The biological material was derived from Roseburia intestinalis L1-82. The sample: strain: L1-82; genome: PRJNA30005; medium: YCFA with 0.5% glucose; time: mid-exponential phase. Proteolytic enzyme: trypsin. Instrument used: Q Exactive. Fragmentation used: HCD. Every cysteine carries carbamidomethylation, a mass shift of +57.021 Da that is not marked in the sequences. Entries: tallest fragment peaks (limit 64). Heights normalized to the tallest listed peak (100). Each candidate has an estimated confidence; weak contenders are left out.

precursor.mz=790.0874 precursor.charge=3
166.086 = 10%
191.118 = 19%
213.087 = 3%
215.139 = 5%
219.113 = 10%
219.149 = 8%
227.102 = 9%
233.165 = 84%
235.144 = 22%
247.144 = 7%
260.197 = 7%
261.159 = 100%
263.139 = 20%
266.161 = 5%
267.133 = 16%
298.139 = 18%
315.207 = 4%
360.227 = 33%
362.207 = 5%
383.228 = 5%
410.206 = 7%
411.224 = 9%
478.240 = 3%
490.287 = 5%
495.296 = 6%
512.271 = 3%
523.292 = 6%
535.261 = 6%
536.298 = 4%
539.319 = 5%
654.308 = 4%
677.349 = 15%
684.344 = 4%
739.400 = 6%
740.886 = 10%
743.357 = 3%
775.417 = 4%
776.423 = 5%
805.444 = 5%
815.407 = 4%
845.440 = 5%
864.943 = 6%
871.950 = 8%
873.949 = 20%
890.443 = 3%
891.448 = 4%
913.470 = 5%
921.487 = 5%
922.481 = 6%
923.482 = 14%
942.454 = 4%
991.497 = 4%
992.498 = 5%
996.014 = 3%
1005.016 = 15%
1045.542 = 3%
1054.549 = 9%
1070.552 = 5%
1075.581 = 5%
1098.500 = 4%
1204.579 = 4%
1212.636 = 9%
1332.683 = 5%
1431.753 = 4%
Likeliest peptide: LFVYVGPDHKHAAQKPEALTF
P(correct): 99%
Alternatives: none close
Modifications: none; Precursor mass error: +1.2 ppm; Intensity explained: 75%; Cleavages seen: 12 of 20; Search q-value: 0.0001; Organism: Roseburia intestinalis; Precursor neutral mass: 2367.240 Da; Order taken from the database: L1-F2, P7-D8, H9-K10, A12-Q14, P16-L19
Interpreted peaks:
166.086 = 10% = y1
191.118 = 19% = unknown
213.087 = 3% = int PD
215.139 = 5% = int LT
219.113 = 10% = unknown
219.149 = 8% = int FV-CO
227.102 = 9% = int PE
233.165 = 84% = a2
235.144 = 22% = int VY-CO
247.144 = 7% = int FV
260.197 = 7% = unknown
261.159 = 100% = b2
263.139 = 20% = int VY
266.161 = 5% = int HK
267.133 = 16% = y2
298.139 = 18% = int PEA
315.207 = 4% = unknown
360.227 = 33% = b3
362.207 = 5% = y3-H2O
383.228 = 5% = unknown
410.206 = 7% = int FVY
411.224 = 9% = int PEAL
478.240 = 3% = int PDHK
490.287 = 5% = unknown
495.296 = 6% = a4
512.271 = 3% = int PEALT
523.292 = 6% = b4
535.261 = 6% = unknown
536.298 = 4% = unknown
539.319 = 5% = unknown
654.308 = 4% = unknown
677.349 = 15% = y6
684.344 = 4% = unknown
739.400 = 6% = y13(2+)
740.886 = 10% = unknown
743.357 = 3% = unknown
775.417 = 4% = unknown
776.423 = 5% = unknown
805.444 = 5% = y7
815.407 = 4% = unknown
845.440 = 5% = y15(2+)
864.943 = 6% = y16-H2O(2+)
871.950 = 8% = unknown
873.949 = 20% = y16(2+)
890.443 = 3% = unknown
891.448 = 4% = unknown
913.470 = 5% = unknown
921.487 = 5% = unknown
922.481 = 6% = unknown
923.482 = 14% = y17(2+)
942.454 = 4% = unknown
991.497 = 4% = unknown
992.498 = 5% = unknown
996.014 = 3% = y18-H2O(2+)
1005.016 = 15% = y18(2+)
1045.542 = 3% = y19-H2O(2+)
1054.549 = 9% = y19(2+)
1070.552 = 5% = unknown
1075.581 = 5% = y10
1098.500 = 4% = unknown
1204.579 = 4% = unknown
1212.636 = 9% = y11
1332.683 = 5% = unknown
1431.753 = 4% = unknown
Likely co-fragmented peptide: AFLDAHQNAEEM[Oxidation]TDADVTELK, 3+, precursor 788.69. Ions: b2 219.113, y2 260.197, y4 490.287, y7 775.417, y8 890.443, y9 991.497